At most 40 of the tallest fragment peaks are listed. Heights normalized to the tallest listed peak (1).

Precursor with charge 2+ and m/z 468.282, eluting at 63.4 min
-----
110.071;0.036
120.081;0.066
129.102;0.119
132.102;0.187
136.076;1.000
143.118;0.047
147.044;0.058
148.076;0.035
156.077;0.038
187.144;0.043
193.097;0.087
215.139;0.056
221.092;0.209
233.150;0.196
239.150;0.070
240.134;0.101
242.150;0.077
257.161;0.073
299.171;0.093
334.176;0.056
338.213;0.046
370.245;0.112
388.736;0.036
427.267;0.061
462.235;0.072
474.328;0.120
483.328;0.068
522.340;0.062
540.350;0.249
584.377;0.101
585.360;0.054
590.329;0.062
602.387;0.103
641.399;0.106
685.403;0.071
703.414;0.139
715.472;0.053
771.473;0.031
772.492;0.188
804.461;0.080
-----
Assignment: YGLQKITL
How sure: high
Close rivals: none found
Calculated monoisotopic mass: 934.5488 Da
Bond coverage: 7 of 7
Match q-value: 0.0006
Precursor neutral mass: 934.549 Da
Order taken from the database: none
Peak identities:
ion	m/z
y1	132.102
imm. Y	136.076
a2	193.097
y2-H2O	215.139
b2	221.092
y2	233.150
internal-LQ	242.150
internal-QK	257.161
internal-GLQ	299.171
b3	334.176
internal-LQK	370.245
internal-GLQK	427.267
b4	462.235
y4	474.328
internal-LQKI	483.328
y5-H2O	584.377
y5-NH3	585.360
b5	590.329
y5	602.387
b6-H2O	685.403
b6	703.414
y6	715.472
y7	772.492
b7	804.461

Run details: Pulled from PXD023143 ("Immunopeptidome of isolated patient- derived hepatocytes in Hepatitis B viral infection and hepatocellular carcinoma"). The specimen is from Homo sapiens. Recorded for this sample: extract: HLA-I bound peptides (immunoprecipitation). The experiment did not involve protease digestion of the sample. The mass spectrometer used was Orbitrap Fusion Lumos, with HCD as the fragmentation method.